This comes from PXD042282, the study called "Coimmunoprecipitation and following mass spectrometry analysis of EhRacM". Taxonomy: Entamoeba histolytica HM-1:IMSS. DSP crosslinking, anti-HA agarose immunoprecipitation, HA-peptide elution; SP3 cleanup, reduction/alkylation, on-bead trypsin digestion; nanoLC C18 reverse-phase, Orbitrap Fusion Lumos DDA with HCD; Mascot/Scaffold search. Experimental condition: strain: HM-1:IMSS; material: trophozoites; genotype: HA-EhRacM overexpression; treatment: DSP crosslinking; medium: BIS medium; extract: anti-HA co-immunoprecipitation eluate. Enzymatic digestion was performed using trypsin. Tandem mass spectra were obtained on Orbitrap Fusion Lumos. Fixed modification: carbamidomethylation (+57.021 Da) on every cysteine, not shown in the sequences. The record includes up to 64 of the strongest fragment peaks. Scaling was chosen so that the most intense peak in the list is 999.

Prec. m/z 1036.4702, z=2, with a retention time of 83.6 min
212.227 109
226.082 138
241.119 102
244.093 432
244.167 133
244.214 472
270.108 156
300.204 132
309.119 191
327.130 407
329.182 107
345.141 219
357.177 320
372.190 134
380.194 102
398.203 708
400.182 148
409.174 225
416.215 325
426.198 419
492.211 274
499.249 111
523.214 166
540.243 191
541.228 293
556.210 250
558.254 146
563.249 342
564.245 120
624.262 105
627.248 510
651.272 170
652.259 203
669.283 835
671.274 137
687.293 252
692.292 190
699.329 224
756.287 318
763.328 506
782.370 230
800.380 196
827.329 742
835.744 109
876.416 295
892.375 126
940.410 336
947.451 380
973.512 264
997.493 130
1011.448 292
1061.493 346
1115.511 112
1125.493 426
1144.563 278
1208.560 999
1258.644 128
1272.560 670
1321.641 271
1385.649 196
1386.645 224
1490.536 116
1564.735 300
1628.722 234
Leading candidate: EGTGVNEIFNALAEAM(ox)M(ox)DK 99%
PTMs: oxidation on M16 and oxidation on M17; Formula: C86H138N22O33S2; Monoisotopic mass: 2070.9238 Da; Error: +1.0 ppm; Explained intensity: 73%; Bond coverage: 13 of 18; Measured neutral mass: 2070.926 Da
Peak identities:
226.082: NE-H2O internal
244.093: NE internal
270.108: b3-H2O+
327.130: b4-H2O+
345.141: b4+
357.177: NEI internal
372.190: TGVN internal
400.182: GVNE internal
409.174: y3+
426.198: b5-H2O+
492.211: y4-CH4SO+
540.243: b6-H2O+
541.228: b6-NH3+
556.210: y4+
558.254: b6+
563.249: y10++
627.248: y5+
669.283: b7-H2O+
687.293: b7+
692.292: y6-CH4SO+
756.287: y6+
763.328: y7-CH4SO+
782.370: b8-H2O+
800.380: b8+
827.329: y7+
876.416: y8-CH4SO+
940.410: y8+
947.451: b9+
1011.448: y9+
1061.493: b10+
1115.511: b11-NH3+
1125.493: y10+
1208.560: y11-CH4SO+
1272.560: y11+
1321.641: y12-CH4SO+
1385.649: y12+
1386.645: y12+ M+1
1564.735: y14-CH4SO+
1628.722: y14+